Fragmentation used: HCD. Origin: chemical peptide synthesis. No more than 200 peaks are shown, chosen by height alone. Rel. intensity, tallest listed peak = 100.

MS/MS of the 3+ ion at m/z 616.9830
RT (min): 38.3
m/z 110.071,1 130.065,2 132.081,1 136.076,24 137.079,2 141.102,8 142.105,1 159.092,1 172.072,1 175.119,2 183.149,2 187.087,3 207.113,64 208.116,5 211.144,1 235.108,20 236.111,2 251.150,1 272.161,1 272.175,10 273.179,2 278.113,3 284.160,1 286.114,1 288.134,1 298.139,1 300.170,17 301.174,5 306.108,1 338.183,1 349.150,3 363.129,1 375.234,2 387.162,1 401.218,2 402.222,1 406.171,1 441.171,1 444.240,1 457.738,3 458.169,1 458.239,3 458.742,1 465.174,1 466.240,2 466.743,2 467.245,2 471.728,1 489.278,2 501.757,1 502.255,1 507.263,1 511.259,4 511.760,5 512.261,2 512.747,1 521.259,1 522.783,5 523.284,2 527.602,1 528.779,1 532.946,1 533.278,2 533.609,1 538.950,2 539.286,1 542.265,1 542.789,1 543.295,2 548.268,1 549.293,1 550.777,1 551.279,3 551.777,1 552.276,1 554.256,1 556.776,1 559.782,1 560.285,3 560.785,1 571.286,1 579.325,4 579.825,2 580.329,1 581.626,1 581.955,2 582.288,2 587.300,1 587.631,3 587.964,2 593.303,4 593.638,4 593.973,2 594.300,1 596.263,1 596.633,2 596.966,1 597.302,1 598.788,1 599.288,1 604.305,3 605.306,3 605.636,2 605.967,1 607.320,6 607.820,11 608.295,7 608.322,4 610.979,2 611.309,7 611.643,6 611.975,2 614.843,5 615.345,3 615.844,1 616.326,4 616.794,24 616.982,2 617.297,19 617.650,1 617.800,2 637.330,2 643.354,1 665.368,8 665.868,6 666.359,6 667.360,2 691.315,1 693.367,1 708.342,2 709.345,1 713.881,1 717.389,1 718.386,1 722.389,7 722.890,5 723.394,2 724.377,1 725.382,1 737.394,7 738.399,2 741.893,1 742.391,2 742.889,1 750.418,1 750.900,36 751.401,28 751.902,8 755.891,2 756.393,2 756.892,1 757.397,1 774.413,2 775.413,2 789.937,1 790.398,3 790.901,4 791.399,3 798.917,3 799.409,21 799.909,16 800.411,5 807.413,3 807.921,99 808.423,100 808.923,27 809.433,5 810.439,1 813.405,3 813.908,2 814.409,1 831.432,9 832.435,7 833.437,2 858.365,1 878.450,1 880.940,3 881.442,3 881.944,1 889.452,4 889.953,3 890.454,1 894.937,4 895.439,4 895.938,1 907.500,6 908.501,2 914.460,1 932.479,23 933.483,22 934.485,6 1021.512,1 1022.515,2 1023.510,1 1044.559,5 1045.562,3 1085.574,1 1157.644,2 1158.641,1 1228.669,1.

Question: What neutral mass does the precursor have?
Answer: Applying (m/z − 1.00728) × 3 yields 1847.927 Da.

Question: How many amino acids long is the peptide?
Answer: It has 17 residues.

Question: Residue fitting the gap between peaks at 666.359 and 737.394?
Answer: With a residue mass of 71.037, alanine (A) matches the gap of 71.035.

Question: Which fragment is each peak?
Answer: [(175.12, "y1"), (338.18, "y2"), (466.24, "y3"), (579.33, "y4"), (666.36, "y5"), (737.39, "y6"), (907.50, "y8"), (1044.56, "y9"), (522.78, "y9++"), (1157.64, "y10"), (1228.67, "y11"), (614.84, "y11++"), (665.37, "y12++"), (722.39, "y13++"), (750.90, "y14++"), (807.92, "y15++"), (538.95, "y15+++"), (889.45, "y16++"), (593.30, "y16+++"), (235.11, "b2"), (349.15, "b3"), (406.17, "b4"), (471.73, "b9++"), (521.26, "b10++"), (556.78, "b11++"), (713.88, "y13-NH3++"), (741.89, "y14-H2O++"), (742.39, "y14-NH3++"), (798.92, "y15-H2O++"), (799.41, "y15-NH3++"), (880.94, "y16-NH3++"), (512.75, "b10-NH3++"), (548.27, "b11-NH3++"), (207.11, "a2"), (610.98, "precursor-H2O+++"), (611.31, "precursor-NH3+++"), (616.98, "precursor+++"), (172.07, "NG internal"), (251.15, "LH internal"), (272.16, "ASL internal"), (278.11, "YN internal"), (286.11, "NGN internal"), (387.16, "NGNT internal"), (110.07, "Imm-H"), (136.08, "Imm-Y"), (137.08, "Imm-Y 13C"), (208.12, "a2 13C"), (236.11, "b2 13C"), (523.28, "y9++ 13C"), (539.29, "y15+++ 13C"), (580.33, "y4 13C"), (593.64, "y16+++ 13C"), (593.97, "y16+++ 13C2"), (611.64, "precursor-NH3+++ 13C"), (611.98, "precursor-NH3+++ 13C2"), (615.35, "y11++ 13C"), (615.84, "y11++ 13C2"), (665.87, "y12++ 13C"), (667.36, "y5 13C"), (722.89, "y13++ 13C"), (723.39, "y13++ 13C2"), (738.40, "y6 13C"), (742.89, "y14-NH3++ 13C"), (751.40, "y14++ 13C"), (751.90, "y14++ 13C2"), (799.91, "y15-NH3++ 13C"), (800.41, "y15-NH3++ 13C2"), (808.42, "y15++ 13C"), (808.92, "y15++ 13C2"), (881.44, "y16-NH3++ 13C"), (881.94, "y16-NH3++ 13C2"), (889.95, "y16++ 13C"), (890.45, "y16++ 13C2"), (908.50, "y8 13C"), (1045.56, "y9 13C"), (1158.64, "y10 13C")]

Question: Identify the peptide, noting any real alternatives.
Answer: AYNGNTALHVAASLQYR (confidence 99%)